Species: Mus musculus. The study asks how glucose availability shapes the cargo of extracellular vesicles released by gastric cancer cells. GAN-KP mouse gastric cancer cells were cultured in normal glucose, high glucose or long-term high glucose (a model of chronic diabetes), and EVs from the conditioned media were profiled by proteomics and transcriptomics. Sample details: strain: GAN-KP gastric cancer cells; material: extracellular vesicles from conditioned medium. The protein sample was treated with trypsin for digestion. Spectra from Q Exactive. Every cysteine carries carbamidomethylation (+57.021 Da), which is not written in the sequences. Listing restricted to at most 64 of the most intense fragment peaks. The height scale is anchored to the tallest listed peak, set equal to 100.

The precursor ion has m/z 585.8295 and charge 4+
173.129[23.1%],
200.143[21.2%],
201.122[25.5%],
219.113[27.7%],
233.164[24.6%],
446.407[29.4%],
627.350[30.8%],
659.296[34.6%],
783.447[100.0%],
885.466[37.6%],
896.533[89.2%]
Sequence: NQRMELLIAFEVIGVTLHTR, probability 90%
Modified residues: none | Chemical formula: C104H174N30O29S | Error: +4.5 ppm | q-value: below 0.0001 | Observed mass: 2339.289 Da
What each peak is:
783.447  y7
896.533  y8
885.466  b7
659.296  b5
627.350  y5
219.113  int. AF
201.122  int. VT
173.129  int. VT-CO